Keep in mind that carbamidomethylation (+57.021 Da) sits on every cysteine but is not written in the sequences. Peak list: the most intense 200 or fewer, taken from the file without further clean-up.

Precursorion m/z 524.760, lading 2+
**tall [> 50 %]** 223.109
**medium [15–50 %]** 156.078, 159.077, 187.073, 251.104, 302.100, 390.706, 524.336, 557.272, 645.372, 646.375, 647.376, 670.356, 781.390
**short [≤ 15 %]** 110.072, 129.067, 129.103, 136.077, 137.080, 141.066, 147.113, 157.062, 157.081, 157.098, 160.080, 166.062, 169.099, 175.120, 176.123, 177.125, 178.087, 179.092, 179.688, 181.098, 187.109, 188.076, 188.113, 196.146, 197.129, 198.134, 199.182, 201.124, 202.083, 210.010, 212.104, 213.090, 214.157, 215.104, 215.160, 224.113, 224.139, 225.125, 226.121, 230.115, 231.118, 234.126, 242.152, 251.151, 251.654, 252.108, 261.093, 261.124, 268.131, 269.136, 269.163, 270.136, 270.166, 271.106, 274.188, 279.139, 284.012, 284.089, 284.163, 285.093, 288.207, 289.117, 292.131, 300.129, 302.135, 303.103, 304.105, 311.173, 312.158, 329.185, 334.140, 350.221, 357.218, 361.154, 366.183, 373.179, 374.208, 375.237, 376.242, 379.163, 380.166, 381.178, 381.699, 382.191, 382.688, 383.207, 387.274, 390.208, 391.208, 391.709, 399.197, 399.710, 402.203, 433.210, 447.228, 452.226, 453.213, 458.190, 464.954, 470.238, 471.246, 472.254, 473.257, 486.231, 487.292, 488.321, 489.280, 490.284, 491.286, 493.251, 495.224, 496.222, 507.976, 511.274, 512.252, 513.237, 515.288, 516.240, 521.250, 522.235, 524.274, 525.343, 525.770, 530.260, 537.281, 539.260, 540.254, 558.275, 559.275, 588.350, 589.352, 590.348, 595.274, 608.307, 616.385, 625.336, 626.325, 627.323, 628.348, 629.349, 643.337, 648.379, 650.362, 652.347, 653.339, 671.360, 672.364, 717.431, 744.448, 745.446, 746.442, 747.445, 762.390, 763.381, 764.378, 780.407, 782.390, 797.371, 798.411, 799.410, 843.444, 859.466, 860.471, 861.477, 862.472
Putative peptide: SYQLSSNLH
Confidence: 99%
Mods: none | Intensity explained: 53% | Protein: Protocadherin gamma-A5 (PCDHGA5, Q9Y5G8) | Protein positions: 169-177
Peak assignments:
- 110.072: imm H
- 136.077: imm Y
- 137.080: imm Y isotope
- 156.078: y(1)
- 157.081: y(1) isotope
- 201.124: int LS
- 202.083: int SN
- 214.157: int QL-CO
- 215.160: int QL-CO isotope
- 223.109: a(2)
- 224.113: a(2) isotope
- 242.152: int QL
- 251.104: b(2)
- 251.151: y(2)-H2O
- 252.108: b(2) isotope
- 269.163: y(2)
- 270.166: y(2) isotope
- 271.106: int SSN-H2O
- 279.139: y(5)++
- 289.117: int SSN
- 292.131: int YQ
- 311.173: int QLS-H2O
- 329.185: int QLS
- 361.154: b(3)-H2O
- 366.183: y(3)-NH3
- 379.163: b(3)
- 380.166: b(3) isotope
- 383.207: y(3)
- 390.706: y(7)-H2O++
- 391.208: y(7)-H2O++ isotope
- 391.709: y(7)-H2O++ 2nd isotope
- 399.710: y(7)++
- 402.203: int LSSN
- 452.226: y(4)-H2O
- 453.213: y(4)-NH3
- 470.238: y(4)
- 471.246: y(4) isotope
- 472.254: y(4) 2nd isotope
- 539.260: y(5)-H2O
- 557.272: y(5)
- 558.275: y(5) isotope
- 559.275: y(5) 2nd isotope
- 652.347: y(6)-H2O
- 670.356: y(6)
- 671.360: y(6) isotope
- 672.364: y(6) 2nd isotope
- 780.407: y(7)-H2O
- 781.390: y(7)-NH3
- 782.390: y(7)-NH3 isotope
- 798.411: y(7)
- 799.410: y(7) isotope
Likely also present: DADVGVNSLR/2 at m/z 523.27, with y(1) 175.120, b(2) 187.073, y(2) 288.207, b(3) 302.100, y(3) 375.237, b(5) 458.190, y(4) 489.280, y(5) 588.350, y(6) 645.372, y(8) 859.466

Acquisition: Species: Homo sapiens. Fragmented by HCD.